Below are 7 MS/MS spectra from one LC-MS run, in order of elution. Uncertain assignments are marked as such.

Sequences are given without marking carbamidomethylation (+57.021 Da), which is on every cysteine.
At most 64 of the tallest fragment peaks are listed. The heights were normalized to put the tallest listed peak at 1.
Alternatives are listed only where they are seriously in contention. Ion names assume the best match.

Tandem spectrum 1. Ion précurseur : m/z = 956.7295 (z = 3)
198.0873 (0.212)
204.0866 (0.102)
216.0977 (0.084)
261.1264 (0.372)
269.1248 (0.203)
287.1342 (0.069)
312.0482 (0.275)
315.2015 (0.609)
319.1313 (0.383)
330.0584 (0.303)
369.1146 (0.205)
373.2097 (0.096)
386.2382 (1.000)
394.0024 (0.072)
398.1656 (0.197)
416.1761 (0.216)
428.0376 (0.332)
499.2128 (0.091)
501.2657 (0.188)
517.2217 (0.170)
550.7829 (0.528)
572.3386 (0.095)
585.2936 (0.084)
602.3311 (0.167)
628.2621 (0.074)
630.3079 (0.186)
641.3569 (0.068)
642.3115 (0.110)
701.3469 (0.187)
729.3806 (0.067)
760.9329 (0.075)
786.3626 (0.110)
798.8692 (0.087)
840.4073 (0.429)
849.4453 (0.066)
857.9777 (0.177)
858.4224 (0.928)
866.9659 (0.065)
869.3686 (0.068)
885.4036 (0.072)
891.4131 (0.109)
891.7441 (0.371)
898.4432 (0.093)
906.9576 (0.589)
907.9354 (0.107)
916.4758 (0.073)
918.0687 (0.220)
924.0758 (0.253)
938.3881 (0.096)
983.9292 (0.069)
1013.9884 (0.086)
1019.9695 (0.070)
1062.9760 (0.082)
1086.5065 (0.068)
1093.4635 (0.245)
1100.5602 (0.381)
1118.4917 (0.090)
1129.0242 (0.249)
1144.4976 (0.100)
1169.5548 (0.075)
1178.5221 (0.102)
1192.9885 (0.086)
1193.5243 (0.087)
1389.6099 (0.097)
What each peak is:
  315.2015 y3
  386.2382 y4
  501.2657 y5
  630.3079 y6
  701.3469 y7
  916.4758 y9
  1100.5602 y11
  550.7829 y11^2
  216.0977 b3
  287.1342 b4
  416.1761 b5
  517.2217 b6
  585.2936 y12-98^2
  642.3115 y13-98^2
  869.3686 y17-98^2
  983.9292 y19-98^2
  1062.9760 y21-98^2
  198.0873 b3-18
  269.1248 b4-18
  398.1656 b5-18
  499.2128 b6-18
  628.2621 b7-18
  1086.5065 b12-18
  1389.6099 b15-98
  1192.9885 b24-98^2
  924.0758 p-98^3
Candidate peptides:
1. AGSAETESATKAS(ph)TDNS(ph)PSSKAEDAPAK, 60%
2. AGSAETESATKAST(ph)DNS(ph)PSSKAEDAPAK, 25%
3. AGSAETESAT(ph)KASTDNS(ph)PSSKAEDAPAK, 5%
Same sequence; the site is what is uncertain.

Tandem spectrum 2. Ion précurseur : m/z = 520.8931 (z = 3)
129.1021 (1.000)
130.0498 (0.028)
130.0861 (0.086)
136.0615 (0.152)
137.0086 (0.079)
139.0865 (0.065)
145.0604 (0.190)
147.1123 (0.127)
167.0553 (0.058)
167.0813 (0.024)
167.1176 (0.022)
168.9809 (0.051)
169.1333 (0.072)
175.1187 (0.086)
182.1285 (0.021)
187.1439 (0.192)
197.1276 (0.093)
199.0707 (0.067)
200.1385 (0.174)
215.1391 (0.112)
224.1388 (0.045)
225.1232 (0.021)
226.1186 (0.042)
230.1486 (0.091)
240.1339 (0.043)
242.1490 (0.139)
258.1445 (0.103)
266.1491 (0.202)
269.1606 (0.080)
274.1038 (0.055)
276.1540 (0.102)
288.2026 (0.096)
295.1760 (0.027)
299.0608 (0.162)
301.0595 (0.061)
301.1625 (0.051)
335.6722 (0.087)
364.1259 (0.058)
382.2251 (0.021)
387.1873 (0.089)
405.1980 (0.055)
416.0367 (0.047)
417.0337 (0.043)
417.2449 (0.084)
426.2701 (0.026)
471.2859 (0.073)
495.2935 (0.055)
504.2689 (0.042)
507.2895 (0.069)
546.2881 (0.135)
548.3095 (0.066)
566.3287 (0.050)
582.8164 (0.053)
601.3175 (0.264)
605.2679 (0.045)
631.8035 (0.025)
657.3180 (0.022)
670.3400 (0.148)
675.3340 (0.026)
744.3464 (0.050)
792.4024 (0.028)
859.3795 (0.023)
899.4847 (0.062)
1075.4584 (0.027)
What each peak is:
  175.1187 y1
  288.2026 y2
  417.2449 y3
  546.2881 y4
  675.3340 y5
  657.3180 y5-18
  744.3464 y6-98
  859.3795 y7-98
  1075.4584 y9-98
Candidate peptides:
1. KMKDTDS(ph)EEEIR, 85%
2. something unlisted, 15%
Explained intensity: 9%

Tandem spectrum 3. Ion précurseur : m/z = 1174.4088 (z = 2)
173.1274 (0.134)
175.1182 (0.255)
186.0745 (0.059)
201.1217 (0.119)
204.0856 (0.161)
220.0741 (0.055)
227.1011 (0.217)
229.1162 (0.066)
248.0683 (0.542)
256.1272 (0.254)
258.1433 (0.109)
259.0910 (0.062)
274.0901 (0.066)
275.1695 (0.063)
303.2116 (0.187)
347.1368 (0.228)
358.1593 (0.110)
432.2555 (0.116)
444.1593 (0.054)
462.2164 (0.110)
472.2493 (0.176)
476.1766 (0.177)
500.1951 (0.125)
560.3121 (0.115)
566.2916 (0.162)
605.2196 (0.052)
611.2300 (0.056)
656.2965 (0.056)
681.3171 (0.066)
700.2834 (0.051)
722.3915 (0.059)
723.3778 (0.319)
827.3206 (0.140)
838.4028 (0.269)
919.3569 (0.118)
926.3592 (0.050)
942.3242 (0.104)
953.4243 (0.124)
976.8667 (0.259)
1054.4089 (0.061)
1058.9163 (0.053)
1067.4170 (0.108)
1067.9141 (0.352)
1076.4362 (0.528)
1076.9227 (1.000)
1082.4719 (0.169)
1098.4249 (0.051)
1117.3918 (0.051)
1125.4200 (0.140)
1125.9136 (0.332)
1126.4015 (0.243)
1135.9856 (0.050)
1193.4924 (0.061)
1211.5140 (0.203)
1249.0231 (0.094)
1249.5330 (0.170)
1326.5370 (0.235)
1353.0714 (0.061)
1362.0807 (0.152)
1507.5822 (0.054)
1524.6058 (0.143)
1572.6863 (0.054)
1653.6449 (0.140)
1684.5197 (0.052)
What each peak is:
  175.1182 y1
  303.2116 y2
  722.3915 y5
  976.8667 y15^2
  1193.4924 y9-17
  500.1951 b5-98
  1125.4200 p-98^2
  1125.9136 p-98^2 13C
Candidate peptides:
1. S(ph)LDSDES(ph)EDEEDDYQQKR, 65%
2. SLDS(ph)DES(ph)EDEEDDYQQKR, 15%
3. S(ph)LDS(ph)DESEDEEDDYQQKR, 10%
Same sequence; the site is what is uncertain.

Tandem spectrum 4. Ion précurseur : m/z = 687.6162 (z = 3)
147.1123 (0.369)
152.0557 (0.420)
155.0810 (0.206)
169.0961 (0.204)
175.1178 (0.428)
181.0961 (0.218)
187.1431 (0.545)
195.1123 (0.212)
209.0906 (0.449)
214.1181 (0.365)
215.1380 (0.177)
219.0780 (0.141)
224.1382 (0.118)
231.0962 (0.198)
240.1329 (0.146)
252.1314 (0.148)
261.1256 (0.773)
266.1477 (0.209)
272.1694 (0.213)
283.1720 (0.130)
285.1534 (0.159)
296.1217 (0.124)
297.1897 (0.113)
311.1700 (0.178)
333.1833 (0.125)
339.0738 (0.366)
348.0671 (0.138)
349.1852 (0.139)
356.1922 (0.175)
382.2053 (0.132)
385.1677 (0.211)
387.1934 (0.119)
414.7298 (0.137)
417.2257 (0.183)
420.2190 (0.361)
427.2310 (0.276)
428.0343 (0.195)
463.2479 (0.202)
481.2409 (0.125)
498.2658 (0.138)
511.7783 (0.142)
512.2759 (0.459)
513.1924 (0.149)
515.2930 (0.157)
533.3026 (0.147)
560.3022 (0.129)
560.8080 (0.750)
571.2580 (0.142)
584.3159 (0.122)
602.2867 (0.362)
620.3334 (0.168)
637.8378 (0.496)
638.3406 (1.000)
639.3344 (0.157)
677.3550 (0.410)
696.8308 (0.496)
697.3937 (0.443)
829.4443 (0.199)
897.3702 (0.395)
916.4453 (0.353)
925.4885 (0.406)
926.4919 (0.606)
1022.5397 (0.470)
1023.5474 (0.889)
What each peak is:
  175.1178 y1
  214.1181 b3
  285.1534 b4
  356.1922 b5
  427.2310 b6
  498.2658 b7
Candidate peptides:
1. AAAAAAAAQM(ox)HAKNGGGS(ph)SS(ph)R, 40%
2. AAAAAAAAQM(ox)HAKNGGGS(ph)S(ph)SR, 30%
3. AAAAAAAAQM(ox)HAKNGGGSS(ph)S(ph)R, 20%
Same sequence; the site is what is uncertain.

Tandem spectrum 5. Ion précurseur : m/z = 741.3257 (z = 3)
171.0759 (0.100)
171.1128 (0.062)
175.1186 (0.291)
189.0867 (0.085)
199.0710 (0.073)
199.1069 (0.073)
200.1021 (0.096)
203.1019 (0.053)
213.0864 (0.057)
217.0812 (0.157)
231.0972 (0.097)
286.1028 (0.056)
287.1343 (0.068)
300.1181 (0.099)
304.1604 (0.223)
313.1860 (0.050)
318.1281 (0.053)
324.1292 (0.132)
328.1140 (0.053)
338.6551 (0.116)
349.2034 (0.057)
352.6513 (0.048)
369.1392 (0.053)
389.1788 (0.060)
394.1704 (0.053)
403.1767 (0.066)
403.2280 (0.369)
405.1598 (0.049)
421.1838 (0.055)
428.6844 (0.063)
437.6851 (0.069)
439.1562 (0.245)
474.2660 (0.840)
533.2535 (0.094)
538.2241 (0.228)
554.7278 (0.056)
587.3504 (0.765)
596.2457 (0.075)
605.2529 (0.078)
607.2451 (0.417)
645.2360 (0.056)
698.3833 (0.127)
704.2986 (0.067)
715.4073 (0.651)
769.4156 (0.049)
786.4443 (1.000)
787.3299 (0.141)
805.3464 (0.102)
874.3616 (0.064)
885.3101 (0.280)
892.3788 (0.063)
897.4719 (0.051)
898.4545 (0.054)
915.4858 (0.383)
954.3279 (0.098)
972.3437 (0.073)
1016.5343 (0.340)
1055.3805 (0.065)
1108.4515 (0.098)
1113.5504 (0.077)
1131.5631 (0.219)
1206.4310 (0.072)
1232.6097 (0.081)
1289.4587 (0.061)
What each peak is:
  175.1186 y1
  304.1604 y2
  403.2280 y3
  474.2660 y4
  587.3504 y5
  715.4073 y6
  786.4443 y7
  915.4858 y8
  1016.5343 y9
  1131.5631 y10
  1232.6097 y11
  324.1292 b3
  439.1562 b4
  538.2241 b5
  1206.4310 b11
  287.1343 y2-17
  698.3833 y6-17
  349.2034 y6-18^2
  769.4156 y7-17
  897.4719 y8-18
  898.4545 y8-17
  1113.5504 y10-18
  607.2451 b6-98
  704.2986 b7-98
  352.6513 b7-98^2
  805.3464 b8-98
  885.3101 b8-18
  403.1767 b8-98^2
  892.3788 b9-98
  972.3437 b9-18
  1108.4515 b11-98
  554.7278 b11-98^2
  1289.4587 b12-18
  605.2529 b12-98^2
  645.2360 b12-18^2
  171.0759 internal TS-18
  171.1128 internal AV
  189.0867 internal TS
  199.0710 internal TD-18
  199.1069 internal PT
  200.1021 internal AQ
  203.1019 internal TE-28
  213.0864 internal TE-18
  217.0812 internal TD
  231.0972 internal TE
  300.1181 internal TDT-18
  313.1860 internal AQL
  318.1281 internal TDT
  405.1598 internal TSTD
Candidate peptides:
1. DAHDVS(ph)PTSTDTEAQLAVER, 99%
Explained intensity: 89%; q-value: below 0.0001

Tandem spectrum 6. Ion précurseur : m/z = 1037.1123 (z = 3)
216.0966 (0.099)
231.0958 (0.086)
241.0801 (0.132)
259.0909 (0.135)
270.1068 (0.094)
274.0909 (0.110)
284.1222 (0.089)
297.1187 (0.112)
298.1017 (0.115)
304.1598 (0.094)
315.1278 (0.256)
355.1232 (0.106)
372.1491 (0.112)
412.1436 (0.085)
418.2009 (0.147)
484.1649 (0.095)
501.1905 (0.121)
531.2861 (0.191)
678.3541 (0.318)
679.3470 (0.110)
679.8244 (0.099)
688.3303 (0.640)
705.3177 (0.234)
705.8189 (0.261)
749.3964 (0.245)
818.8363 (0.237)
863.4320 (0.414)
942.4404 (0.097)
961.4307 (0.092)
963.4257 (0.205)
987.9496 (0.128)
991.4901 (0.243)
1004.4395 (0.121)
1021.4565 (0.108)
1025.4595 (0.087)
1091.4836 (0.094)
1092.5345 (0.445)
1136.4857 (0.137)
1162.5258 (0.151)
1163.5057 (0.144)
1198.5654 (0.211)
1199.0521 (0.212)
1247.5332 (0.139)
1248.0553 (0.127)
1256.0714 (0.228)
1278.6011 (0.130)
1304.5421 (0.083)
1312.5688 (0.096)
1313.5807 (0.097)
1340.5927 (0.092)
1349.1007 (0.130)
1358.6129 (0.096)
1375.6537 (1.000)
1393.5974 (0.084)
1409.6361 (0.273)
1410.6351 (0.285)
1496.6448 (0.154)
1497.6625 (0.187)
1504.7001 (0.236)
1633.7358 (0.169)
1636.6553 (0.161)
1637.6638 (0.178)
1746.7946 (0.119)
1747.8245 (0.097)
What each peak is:
  304.1598 y2
  418.2009 y3
  531.2861 y4
  678.3541 y5
  749.3964 y6
  863.4320 y7
  991.4901 y8
  1092.5345 y9
  1278.6011 y11
  1375.6537 y12
  688.3303 y12^2
  1504.7001 y13
  1633.7358 y14
  942.4404 y16^2
  1247.5332 y21^2
  315.1278 b3
  372.1491 b4
  501.1905 b5
  1256.0714 y22-98^2
  1349.1007 y24-98^2
  297.1187 b3-18
  298.1017 b3-17
  355.1232 b4-17
  484.1649 b5-17
  1636.6553 b15-98
  818.8363 b15-98^2
  1004.4395 p-98^3
  231.0958 internal ET
  241.0801 internal EE-18
  259.0909 internal EE
  284.1222 internal EPG
  1637.6638 b15-98 13C
Candidate peptides:
1. GEQGEDGS(ph)EEKHLEEPGETQNAFLNER, 90%
Explained intensity: 61%; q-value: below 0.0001

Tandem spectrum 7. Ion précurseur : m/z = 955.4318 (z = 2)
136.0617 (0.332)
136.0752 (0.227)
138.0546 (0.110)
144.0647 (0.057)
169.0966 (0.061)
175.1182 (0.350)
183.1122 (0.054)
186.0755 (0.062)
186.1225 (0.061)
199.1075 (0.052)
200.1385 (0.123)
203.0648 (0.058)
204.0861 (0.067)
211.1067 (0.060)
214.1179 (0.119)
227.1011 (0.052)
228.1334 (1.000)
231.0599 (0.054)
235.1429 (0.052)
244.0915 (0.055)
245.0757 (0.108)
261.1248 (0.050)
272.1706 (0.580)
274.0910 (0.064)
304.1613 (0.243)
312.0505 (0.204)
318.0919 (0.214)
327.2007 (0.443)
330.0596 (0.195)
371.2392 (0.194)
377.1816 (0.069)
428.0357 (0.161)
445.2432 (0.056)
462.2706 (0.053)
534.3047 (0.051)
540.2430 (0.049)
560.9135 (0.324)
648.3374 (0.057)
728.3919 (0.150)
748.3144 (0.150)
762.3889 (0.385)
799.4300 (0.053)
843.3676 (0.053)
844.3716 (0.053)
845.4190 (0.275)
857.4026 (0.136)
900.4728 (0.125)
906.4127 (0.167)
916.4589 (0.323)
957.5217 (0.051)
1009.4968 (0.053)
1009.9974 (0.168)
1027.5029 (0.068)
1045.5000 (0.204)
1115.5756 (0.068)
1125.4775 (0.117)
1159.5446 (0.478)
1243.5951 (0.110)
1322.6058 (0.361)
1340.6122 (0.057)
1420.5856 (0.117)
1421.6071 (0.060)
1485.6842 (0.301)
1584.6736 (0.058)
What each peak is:
  175.1182 y1
  272.1706 y2
  371.2392 y3
  534.3047 y4
  648.3374 y5
  762.3889 y7
  1420.5856 y12
  228.1334 b2
  327.2007 b3
  845.4190 y8-98
  916.4589 y9-98
  1045.5000 y10-98
  1125.4775 y10-18
  1159.5446 y11-98
  1322.6058 y12-98
  211.1067 b2-17
  200.1385 a2
  186.1225 internal NV-28
  214.1179 internal NV
  244.0915 internal NE
  377.1816 internal NVY
  540.2430 internal NVYY
  136.0752 Y immonium
Candidate peptides:
1. INVYYNEAT(ph)GGNYVPR, 99%
Explained intensity: 56%

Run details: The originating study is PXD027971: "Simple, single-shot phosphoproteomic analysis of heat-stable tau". The study's record names Macaca mulatta and Rattus norvegicus. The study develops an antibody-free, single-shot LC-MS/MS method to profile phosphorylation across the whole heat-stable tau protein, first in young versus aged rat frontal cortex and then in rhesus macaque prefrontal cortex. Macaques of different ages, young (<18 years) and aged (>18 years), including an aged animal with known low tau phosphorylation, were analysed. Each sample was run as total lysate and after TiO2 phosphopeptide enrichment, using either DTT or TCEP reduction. Heat-stable (boiled, high salt, beta-mercaptoethanol) brain lysate; DTT or TCEP reduction, iodoacetamide alkylation, trypsin digestion, C18 desalting; total or TiO2-enriched phosphopeptides; nanoAcquity C18 140 min gradient, Q Exactive Plus, top-20 DDA HCD. Sample conditions: material: dorsolateral prefrontal cortex; time: 28.6 years of age; age group: aged; extract: heat-stable fraction, TiO2 phosphopeptide enrichment. Digestion: trypsin.